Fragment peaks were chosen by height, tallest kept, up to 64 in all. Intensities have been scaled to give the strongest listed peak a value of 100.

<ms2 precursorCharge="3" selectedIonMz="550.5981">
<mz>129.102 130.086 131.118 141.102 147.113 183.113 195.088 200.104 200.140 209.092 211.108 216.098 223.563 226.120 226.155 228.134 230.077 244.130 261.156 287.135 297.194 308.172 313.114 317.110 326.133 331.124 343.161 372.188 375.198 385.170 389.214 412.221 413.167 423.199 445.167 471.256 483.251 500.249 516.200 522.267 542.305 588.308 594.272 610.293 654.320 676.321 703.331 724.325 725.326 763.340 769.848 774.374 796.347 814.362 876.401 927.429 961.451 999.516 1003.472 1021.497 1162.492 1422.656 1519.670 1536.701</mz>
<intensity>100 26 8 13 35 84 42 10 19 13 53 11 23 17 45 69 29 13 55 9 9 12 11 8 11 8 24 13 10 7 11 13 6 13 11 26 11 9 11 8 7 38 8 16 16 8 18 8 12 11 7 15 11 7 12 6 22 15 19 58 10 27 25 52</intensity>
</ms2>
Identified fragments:
  129.102 y1-18
  130.086 y1-17
  147.113 y1
  200.104 QA internal
  200.140 a2
  211.108 b2-17
  216.098 SQ internal
  226.155 PK internal
  228.134 b2
  230.077 ND internal
  244.130 y2-17
  261.156 y2
  287.135 SQA internal
  297.194 APK internal
  313.114 DSQ-18 internal
  317.110 NDS internal
  326.133 b3-17
  331.124 DSQ internal
  343.161 b3
  372.188 y3-17
  389.214 y3
  413.167 b4-17
  445.167 NDSQ internal
  500.249 y4-17
  588.308 y5
  654.320 y12(2+)
  725.326 y6
  796.347 y7
  1021.497 y9
  1422.656 y13
  1519.670 y14-17
  1536.701 y14
Top candidate: LNDSQAPKADAQQNK with a sodium ion in place of a proton (+21.982 Da) (unlocalised)
Posterior probability: 90%
From protein: Immunoglobulin G-binding protein A (spa, P38507)
Location: 85-99
Observed mass: 1648.772 Da

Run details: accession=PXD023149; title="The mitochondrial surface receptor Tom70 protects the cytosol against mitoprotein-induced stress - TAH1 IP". The analysed material came from Saccharomyces cerevisiae. The study examines how the mitochondrial outer membrane receptor Tom70 recruits cytosolic chaperones and protects the cytosol from mitochondrial precursor stress. This dataset is a GFP-Trap co-immunoprecipitation of a Tah1-related bait from yeast lysates analysed by LC-MS/MS to identify interaction partners. Experimental condition: material: cell lysate; extract: GFP-Trap immunoprecipitate. The protease used was trypsin. Instrument of acquisition: Q Exactive HF. Fragments with a clear isotope pattern were recalculated as singly charged ions.